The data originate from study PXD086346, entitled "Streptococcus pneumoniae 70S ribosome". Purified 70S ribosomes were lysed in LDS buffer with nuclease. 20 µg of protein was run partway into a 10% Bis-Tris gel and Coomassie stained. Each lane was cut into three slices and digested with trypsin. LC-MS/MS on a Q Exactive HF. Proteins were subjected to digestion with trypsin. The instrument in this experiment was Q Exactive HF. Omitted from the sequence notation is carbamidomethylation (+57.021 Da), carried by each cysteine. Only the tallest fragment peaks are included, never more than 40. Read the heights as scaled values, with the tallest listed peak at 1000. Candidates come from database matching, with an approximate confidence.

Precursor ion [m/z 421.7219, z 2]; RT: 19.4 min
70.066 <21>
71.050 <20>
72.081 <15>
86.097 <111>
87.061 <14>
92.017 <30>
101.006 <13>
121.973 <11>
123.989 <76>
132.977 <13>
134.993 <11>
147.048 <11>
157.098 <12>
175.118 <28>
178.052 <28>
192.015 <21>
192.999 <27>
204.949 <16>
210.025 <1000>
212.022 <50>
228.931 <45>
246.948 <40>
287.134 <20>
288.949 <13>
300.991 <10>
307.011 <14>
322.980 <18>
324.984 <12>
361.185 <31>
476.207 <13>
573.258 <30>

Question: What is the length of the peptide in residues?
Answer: Length: 8 residues.

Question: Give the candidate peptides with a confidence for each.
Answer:
* VGIPDADR [confident]

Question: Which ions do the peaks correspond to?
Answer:
y1 175.12
y3 361.19
y4 476.21
y5 573.26
y5++ 287.13
b2 157.10
imm P 70.07
imm V 72.08
imm L/I 86.10

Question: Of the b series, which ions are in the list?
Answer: b2.

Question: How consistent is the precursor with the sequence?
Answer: The error is -0.2 ppm relative to the theoretical m/z of 421.7220.